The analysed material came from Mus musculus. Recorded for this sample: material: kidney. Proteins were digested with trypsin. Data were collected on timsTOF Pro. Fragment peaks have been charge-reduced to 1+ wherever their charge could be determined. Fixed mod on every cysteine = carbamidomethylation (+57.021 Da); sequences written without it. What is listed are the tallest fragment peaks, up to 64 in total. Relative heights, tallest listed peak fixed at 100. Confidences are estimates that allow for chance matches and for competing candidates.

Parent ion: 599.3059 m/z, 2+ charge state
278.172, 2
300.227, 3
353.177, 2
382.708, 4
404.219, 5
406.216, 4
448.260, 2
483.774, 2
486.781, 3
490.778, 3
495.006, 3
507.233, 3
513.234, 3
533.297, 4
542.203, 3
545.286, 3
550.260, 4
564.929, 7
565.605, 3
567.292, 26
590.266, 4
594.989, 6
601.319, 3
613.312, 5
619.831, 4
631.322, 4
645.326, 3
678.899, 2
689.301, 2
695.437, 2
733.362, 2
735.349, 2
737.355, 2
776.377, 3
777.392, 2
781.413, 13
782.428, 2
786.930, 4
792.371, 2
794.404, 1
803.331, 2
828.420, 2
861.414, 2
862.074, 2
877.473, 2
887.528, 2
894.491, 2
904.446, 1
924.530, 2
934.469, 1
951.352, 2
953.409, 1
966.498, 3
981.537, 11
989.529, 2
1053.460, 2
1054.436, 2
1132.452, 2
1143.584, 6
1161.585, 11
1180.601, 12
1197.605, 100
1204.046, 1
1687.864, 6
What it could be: {"ESSLK(hib)YQTR": "90%"}
Modified residues: hydroxyisobutyrylation on K5
Monoisotopic mass: 1196.6037 Da
Cleavages seen: 5 of 8
Protein match: Mitotic checkpoint protein BUB3 (Bub3, Q9WVA3)
Precursor neutral mass: 1196.597 Da
Residues the ladder does not order: E1-S2, Q7-R9
Fragment ions:
278.172, 2 [?]
300.227, 3 [?]
353.177, 2 [?]
382.708, 4 [y5-NH3 2+]
404.219, 5 [y3]
406.216, 4 [?]
448.260, 2 [?]
483.774, 2 [?]
486.781, 3 [?]
490.778, 3 [?]
495.006, 3 [?]
507.233, 3 [?]
513.234, 3 [?]
533.297, 4 [?]
542.203, 3 [?]
545.286, 3 [?]
550.260, 4 [y4-NH3]
564.929, 7 [?]
565.605, 3 [?]
567.292, 26 [y4]
590.266, 4 [?]
594.989, 6 [?]
601.319, 3 [?]
613.312, 5 [b5-H2O]
619.831, 4 [?]
631.322, 4 [b5]
645.326, 3 [?]
678.899, 2 [?]
689.301, 2 [?]
695.437, 2 [?]
733.362, 2 [?]
735.349, 2 [?]
737.355, 2 [?]
776.377, 3 [b6-H2O]
777.392, 2 [?]
781.413, 13 [y5]
782.428, 2 [?]
786.930, 4 [?]
792.371, 2 [?]
794.404, 1 [b6]
803.331, 2 [?]
828.420, 2 [?]
861.414, 2 [?]
862.074, 2 [?]
877.473, 2 [y6-NH3]
887.528, 2 [?]
894.491, 2 [y6]
904.446, 1 [b7-H2O]
924.530, 2 [?]
934.469, 1 [?]
951.352, 2 [?]
953.409, 1 [?]
966.498, 3 [?]
981.537, 11 [y7]
989.529, 2 [?]
1053.460, 2 [?]
1054.436, 2 [?]
1132.452, 2 [?]
1143.584, 6 [?]
1161.585, 11 [?]
1180.601, 12 [?]
1197.605, 100 [p]
1204.046, 1 [?]
1687.864, 6 [?]